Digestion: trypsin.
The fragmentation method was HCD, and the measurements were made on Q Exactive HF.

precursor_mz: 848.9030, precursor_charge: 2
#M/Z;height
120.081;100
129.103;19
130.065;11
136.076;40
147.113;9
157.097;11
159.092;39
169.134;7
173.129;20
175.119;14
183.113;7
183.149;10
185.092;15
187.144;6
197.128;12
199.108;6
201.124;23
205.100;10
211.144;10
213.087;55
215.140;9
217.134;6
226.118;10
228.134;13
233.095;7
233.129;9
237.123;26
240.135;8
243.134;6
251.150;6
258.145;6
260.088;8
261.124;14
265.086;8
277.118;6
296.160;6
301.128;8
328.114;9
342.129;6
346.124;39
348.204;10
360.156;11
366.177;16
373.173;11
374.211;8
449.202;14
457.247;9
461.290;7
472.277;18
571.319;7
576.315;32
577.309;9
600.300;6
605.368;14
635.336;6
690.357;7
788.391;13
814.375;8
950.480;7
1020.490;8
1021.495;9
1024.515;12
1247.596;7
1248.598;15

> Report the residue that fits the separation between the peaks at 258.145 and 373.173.
The spacing comes out at 115.028. That corresponds to aspartate (D), residue mass 115.027.

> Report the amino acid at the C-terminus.
The residue is alanine (A).

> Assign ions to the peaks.
237.123 y2, 449.202 y4, 814.375 y7, 1024.515 y9, 201.124 b2, 258.145 b3, 373.173 b4, 1020.490 b9, 1248.598 b11, 183.113 b2-18, 240.135 b3-18, 173.129 a2, 260.088 int SGD, 328.114 int DPD, 348.204 int PLH, 360.156 int PDF, 366.177 int HID, 461.290 int PLHI, 576.315 int PLHID, 120.081 Imm-F, 159.092 Imm-W, 1021.495 b9 M+1

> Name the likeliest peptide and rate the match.
  LSGDWNPLHIDPDFA: near certain

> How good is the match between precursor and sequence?
That is an error of +1.3 ppm, since the calculated m/z is 848.9019.

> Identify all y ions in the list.
y2, y4, y7 and y9.

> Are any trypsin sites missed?
Count: 0.